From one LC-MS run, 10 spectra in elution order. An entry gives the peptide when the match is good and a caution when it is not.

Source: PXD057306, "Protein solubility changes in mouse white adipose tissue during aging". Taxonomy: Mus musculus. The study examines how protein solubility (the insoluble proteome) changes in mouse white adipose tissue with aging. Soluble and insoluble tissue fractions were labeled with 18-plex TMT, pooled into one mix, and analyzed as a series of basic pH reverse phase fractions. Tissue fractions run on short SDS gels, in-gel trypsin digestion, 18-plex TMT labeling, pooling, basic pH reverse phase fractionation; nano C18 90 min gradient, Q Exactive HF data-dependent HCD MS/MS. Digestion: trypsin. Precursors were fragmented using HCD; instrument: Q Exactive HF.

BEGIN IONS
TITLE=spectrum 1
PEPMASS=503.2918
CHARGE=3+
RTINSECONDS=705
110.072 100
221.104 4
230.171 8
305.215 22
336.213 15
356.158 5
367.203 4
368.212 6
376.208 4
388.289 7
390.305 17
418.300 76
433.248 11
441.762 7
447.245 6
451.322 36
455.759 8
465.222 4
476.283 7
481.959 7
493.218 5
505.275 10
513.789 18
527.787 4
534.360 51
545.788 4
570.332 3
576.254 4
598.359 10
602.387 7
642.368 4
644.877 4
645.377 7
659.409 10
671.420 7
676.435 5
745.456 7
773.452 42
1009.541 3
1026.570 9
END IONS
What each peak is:
- H immonium, 110.072
- tag ion, 305.215
- y3-CH4SO^2, 336.213
- int(PSGN), 356.158
- y3^2, 368.212
- a1, 390.305
- b1, 418.300
- b6-NH3^2, 447.245
- y1, 451.322
- b6^2, 455.759
- precursor-CH4SO^3, 481.959
- int(PSGNH), 493.218
- y7-CH4SO^2, 513.789
- y2-CH4SO, 534.360
- y7^2, 545.788
- y2, 598.359
- b3, 602.387
- b4, 659.409
- y3-CH4SO, 671.420
- a5, 745.456
- b5, 773.452
- y7-CH4SO, 1026.570
Hits:
* (tmtpro)-LPSGNHM(ox)K(tmtpro): near certain
PTMs: a TMTpro tag on the N-terminus, oxidation on M7 and a TMTpro tag on K8 | Explained intensity: 82% | Bond coverage: 6 of 7

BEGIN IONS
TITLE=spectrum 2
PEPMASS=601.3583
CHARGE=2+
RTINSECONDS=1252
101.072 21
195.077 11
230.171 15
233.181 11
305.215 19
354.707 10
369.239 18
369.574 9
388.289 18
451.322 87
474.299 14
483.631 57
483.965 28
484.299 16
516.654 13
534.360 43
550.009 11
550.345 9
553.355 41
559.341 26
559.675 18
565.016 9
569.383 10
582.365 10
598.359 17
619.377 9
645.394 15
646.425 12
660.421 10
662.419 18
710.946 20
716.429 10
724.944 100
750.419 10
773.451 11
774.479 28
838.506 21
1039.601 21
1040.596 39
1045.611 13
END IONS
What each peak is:
- tag ion, 305.215
- y1, 451.322
Hits:
* (tmtpro)-GGSTSGK(tmtpro): toss-up

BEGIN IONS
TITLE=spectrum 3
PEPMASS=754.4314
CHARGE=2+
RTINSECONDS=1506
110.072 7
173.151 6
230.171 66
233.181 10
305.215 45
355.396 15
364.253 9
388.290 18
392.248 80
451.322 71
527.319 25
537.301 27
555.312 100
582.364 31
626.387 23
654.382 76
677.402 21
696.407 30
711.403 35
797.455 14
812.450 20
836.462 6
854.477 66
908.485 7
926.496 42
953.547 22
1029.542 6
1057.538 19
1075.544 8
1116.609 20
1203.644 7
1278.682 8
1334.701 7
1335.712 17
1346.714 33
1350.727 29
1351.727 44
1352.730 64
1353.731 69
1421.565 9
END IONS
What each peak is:
- tag ion, 305.215
- a1, 364.253
- b1, 392.248
- y1, 451.322
- a2, 527.319
- b2-H2O, 537.301
- b2, 555.312
- y2, 582.364
- a3, 626.387
- b3, 654.382
- y3, 696.407
- b4, 711.403
- y4, 797.455
- b5, 812.450
- y5-H2O, 836.462
- y5, 854.477
- b6-H2O, 908.485
- b6, 926.496
- y6, 953.547
- a7, 1029.542
- b7, 1057.538
- y7, 1116.609
Hits:
* (tmtpro)-SYVGTNMK(tmtpro): near certain
PTMs: a TMTpro tag on the N-terminus and a TMTpro tag on K8 | Explained intensity: 64% | Bond coverage: 7 of 7

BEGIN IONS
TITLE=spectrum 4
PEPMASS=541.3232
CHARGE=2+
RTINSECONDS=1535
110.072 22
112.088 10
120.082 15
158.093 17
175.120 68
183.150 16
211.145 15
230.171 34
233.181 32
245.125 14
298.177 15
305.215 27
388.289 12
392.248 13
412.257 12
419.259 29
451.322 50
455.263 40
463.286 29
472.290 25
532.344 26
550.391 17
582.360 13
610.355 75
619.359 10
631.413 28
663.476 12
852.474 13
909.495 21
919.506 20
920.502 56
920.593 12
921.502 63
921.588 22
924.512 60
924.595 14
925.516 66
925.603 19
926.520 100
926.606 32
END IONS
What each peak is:
- R-NH3 immonium, 112.088
- F immonium, 120.082
- y1-NH3, 158.093
- y1, 175.120
- y2-NH3, 245.125
- int(PLS), 298.177
- tag ion, 305.215
- b1, 392.248
- y4-NH3, 455.263
- b2, 463.286
- y4, 472.290
- a3, 582.360
- b3, 610.355
- y5, 619.359
Hits:
* (tmtpro)-SAFPLSR: very likely
PTMs: a TMTpro tag on the N-terminus | Explained intensity: 32% | Bond coverage: 4 of 6

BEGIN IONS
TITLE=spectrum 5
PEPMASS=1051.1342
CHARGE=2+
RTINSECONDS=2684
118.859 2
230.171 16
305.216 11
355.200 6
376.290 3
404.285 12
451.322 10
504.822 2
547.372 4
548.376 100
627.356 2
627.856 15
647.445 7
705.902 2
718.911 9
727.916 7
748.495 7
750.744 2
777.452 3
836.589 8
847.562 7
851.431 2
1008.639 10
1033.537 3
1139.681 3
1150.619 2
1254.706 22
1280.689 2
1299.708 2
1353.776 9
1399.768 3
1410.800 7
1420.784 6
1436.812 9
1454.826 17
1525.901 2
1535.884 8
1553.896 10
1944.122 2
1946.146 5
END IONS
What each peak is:
- tag ion, 305.216
- a1, 376.290
- b1, 404.285
- y1, 451.322
- y2, 548.376
- b6^2, 627.856
- y3, 647.445
- b8-H2O^2, 718.911
- b8^2, 727.916
- y4, 748.495
- b9^2, 777.452
- b2, 836.589
- y5, 847.562
- b4, 1008.639
- b5, 1139.681
- b6, 1254.706
- b7, 1353.776
- b8-H2O, 1436.812
- b8, 1454.826
- a9, 1525.901
- b9-H2O, 1535.884
- b9, 1553.896
Hits:
* (tmtpro)-VK(tmtpro)GDMDVTVPK(tmtpro): near certain
PTMs: a TMTpro tag on the N-terminus, a TMTpro tag on K2 and a TMTpro tag on K11 | Explained intensity: 80% | Bond coverage: 9 of 10

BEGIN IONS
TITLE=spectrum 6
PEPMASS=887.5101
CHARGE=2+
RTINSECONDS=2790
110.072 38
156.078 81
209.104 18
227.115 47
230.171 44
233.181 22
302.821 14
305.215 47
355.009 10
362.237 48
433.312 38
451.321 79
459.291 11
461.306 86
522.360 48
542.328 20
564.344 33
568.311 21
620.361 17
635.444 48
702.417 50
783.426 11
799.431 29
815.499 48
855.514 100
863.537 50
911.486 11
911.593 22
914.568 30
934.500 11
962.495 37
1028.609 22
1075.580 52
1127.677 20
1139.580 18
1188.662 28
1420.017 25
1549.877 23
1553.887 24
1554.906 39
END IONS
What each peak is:
- tag ion, 305.215
- y1-H2O, 433.312
- y1, 451.321
- b3, 620.361
- b4, 783.426
- y5, 863.537
- b5, 911.486
Hits:
* (tmtpro)-DTVYQPPAFK(tmtpro): likely
* (tmtpro)-PGM(ox)EQYLLAK(tmtpro): long shot
The evidence is split between these peptides.

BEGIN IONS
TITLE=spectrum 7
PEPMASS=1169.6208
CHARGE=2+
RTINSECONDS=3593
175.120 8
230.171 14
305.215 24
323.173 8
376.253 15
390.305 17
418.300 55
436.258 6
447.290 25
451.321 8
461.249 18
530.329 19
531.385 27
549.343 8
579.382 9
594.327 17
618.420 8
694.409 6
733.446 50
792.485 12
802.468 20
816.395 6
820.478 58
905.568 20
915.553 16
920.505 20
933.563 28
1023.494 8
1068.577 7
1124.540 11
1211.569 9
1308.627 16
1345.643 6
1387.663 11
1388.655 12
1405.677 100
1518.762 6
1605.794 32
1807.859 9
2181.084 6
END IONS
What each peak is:
- y1, 175.120
- tag ion, 305.215
- a1, 390.305
- b1, 418.300
- y4, 461.249
- b2, 531.385
- b3, 618.420
- b4, 733.446
- a5, 792.485
- b5-H2O, 802.468
- b5, 820.478
- a6, 905.568
- b6-H2O, 915.553
- b6, 933.563
- y9, 1023.494
- y10, 1124.540
- y11, 1211.569
- y12, 1308.627
- y13-H2O, 1387.663
- y13-NH3, 1388.655
- y13, 1405.677
- y14, 1518.762
- y15, 1605.794
- y17, 1807.859
Hits:
* (tmtpro)-LLSDSLPPSTGTFQEAQSR: near certain
PTMs: a TMTpro tag on the N-terminus | Explained intensity: 76% | Bond coverage: 12 of 18

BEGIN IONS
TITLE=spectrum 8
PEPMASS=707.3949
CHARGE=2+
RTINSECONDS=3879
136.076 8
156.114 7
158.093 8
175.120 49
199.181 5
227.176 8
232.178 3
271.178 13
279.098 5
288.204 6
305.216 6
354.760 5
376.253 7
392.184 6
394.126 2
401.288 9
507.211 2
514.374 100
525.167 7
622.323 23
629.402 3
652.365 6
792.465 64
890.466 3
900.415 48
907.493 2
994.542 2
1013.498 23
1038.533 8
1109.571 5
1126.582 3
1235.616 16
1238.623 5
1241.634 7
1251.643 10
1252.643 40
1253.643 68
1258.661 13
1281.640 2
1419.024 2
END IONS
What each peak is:
- Y immonium, 136.076
- y1-NH3, 158.093
- y1, 175.120
- int(LL-CO), 199.181
- int(LL), 227.176
- y2-NH3, 271.178
- int(DY), 279.098
- y2, 288.204
- tag ion, 305.216
- b1, 376.253
- int(YDL), 392.184
- int(DYD), 394.126
- y3, 401.288
- int(DYDL), 507.211
- y4, 514.374
- int(MDYD), 525.167
- b3, 622.323
- y5, 629.402
- y6, 792.465
- y7-NH3, 890.466
- b5, 900.415
- y7, 907.493
- b6, 1013.498
- y8, 1038.533
- b7, 1126.582
Hits:
* (tmtpro)-AMDYDLLLR: near certain
PTMs: a TMTpro tag on the N-terminus | Explained intensity: 69% | Bond coverage: 8 of 8

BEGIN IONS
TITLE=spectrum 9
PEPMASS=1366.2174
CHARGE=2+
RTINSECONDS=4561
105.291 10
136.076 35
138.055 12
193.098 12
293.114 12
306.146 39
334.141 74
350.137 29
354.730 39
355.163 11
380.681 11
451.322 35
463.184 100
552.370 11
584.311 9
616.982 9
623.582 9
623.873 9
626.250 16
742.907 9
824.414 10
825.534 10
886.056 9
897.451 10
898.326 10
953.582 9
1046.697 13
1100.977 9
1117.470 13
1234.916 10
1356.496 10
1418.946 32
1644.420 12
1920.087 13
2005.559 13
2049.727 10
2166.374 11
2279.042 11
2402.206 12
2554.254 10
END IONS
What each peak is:
- Y immonium, 136.076
- int(YE), 293.114
- a3, 306.146
- b3, 334.141
- int(GYE), 350.137
- int(PEQ), 355.163
- y1, 451.322
- b4, 463.184
- b5, 626.250
- y3, 1046.697
- y11, 1920.087
Hits:
* (ac)-AGYEYVSPEQLSGFDK(tmtpro)YK(tmtpro): very likely
PTMs: acetylation on the N-terminus, a TMTpro tag on K16 and a TMTpro tag on K18 | Explained intensity: 52% | Bond coverage: 6 of 17

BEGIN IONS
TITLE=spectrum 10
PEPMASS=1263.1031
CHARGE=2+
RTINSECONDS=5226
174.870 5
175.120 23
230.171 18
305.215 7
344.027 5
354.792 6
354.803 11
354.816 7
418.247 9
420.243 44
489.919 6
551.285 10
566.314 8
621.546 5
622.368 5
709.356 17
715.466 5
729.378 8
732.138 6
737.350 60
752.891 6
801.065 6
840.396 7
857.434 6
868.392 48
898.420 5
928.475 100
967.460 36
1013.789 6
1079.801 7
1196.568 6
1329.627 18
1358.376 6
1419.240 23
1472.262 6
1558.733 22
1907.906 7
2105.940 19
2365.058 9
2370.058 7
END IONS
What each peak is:
- y1, 175.120
- tag ion, 305.215
- y3-NH3, 418.247
- b1, 420.243
- b2, 551.285
- y4, 566.314
- a4, 709.356
- y5, 729.378
- b4, 737.350
- a5, 840.396
- y6, 857.434
- b5, 868.392
- y7, 928.475
- b6, 967.460
- b8, 1196.568
- y11, 1329.627
- y13, 1558.733
- y18, 2105.940
Hits:
* (tmtpro)-DMGEMVTQGQTDAQYMFLR: near certain
PTMs: a TMTpro tag on the N-terminus | Explained intensity: 73% | Bond coverage: 11 of 18